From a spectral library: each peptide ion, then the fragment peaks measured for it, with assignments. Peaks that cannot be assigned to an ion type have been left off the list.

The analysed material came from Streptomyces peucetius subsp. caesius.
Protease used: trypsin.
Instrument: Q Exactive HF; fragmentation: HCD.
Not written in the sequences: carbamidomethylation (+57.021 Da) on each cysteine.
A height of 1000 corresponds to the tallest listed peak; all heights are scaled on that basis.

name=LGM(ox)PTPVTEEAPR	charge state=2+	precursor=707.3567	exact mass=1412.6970
112.087 [20] [imm. R-NH3]
169.133 [68] [internal PV-CO]
171.113 [186] [b2+]
175.119 [66] [y1+]
181.097 [80] [internal PT-H2O]
197.128 [50] [internal PV]
199.108 [100] [internal PT]
205.065 [45] [internal GM(ox)]
245.095 [60] [internal M(ox)P]
254.150 [81] [b3-CH4SO+]
272.171 [65] [y2+]
298.177 [23] [internal TPV]
318.149 [206] [b3+]
343.208 [90] [y3+]
440.729 [30] [y8-H2O++]
449.735 [86] [y8++]
452.250 [43] [b5-CH4SO+]
472.251 [63] [y4+]
498.237 [40] [b5-H2O+]
516.251 [31] [b5+]
539.782 [25] [y10-H2O++]
548.786 [22] [y10++]
549.288 [23] [y10++ M+1]
601.292 [28] [y5+]
675.356 [126] [precursor-CH4SO++]
702.342 [180] [y6+]
801.403 [42] [y7+]
898.464 [736] [y8+]
999.508 [59] [y9+]
1078.552 [71] [y10-H2O+]
1079.539 [55] [y10-NH3+]
1096.563 [1000] [y10+]
//
How sure: 99%

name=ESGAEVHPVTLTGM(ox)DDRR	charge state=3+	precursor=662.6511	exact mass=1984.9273
158.092 [155] [y1-NH3+]
166.114 [344] [y2++]
175.119 [1000] [y1+]
189.086 [113] [a2+]
199.071 [110] [b2-H2O+]
217.080 [65] [b2+]
223.626 [143] [y3++]
256.092 [85] [b3-H2O+]
258.108 [113] [internal GAE]
274.102 [121] [b3+]
298.176 [83] [internal PVT]
327.130 [330] [b4-H2O+]
331.221 [344] [y2+]
345.139 [99] [b4+]
446.248 [122] [y3+]
456.173 [233] [b5-H2O+]
606.821 [843] [y11-CH4SO++]
638.821 [476] [y11++]
639.810 [104] [b13++]
656.650 [65] [precursor-H2O+++]
675.350 [232] [y12-CH4SO++]
692.296 [73] [b7-H2O+]
707.346 [139] [y12++]
707.845 [140] [y12++ M+1]
//
How sure: 99%

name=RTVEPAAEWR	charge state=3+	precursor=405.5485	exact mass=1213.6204
84.045 [537] [imm. E-H2O]
102.055 [574] [imm. E]
112.087 [119] [imm. R-NH3]
158.093 [116] [y1-NH3+]
159.091 [187] [imm. W]
175.119 [513] [y1+]
329.229 [182] [a3+]
357.225 [447] [b3+]
361.198 [552] [y2+]
458.272 [208] [a4+]
468.252 [100] [b4-H2O+]
486.267 [1000] [b4+]
490.242 [152] [y3+]
561.281 [626] [y4+]
632.316 [266] [y5+]
654.355 [98] [b6+]
729.365 [164] [y6+]
//
How sure: 99%

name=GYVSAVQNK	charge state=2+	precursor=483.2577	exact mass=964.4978
72.081 [1000] [imm. V]
84.081 [108] [imm. K-NH3]
129.102 [231] [y1-H2O+]
136.076 [343] [imm. Y]
147.113 [62] [y1+]
193.097 [789] [a2+]
221.092 [413] [b2+]
240.133 [65] [internal VSA-H2O]
258.145 [127] [internal VSA]
261.156 [149] [y2+]
371.206 [88] [y3-H2O+]
372.186 [110] [y3-NH3+]
488.283 [85] [y4+]
559.324 [111] [y5+]
646.352 [330] [y6+]
745.420 [68] [y7+]
//
How sure: 99%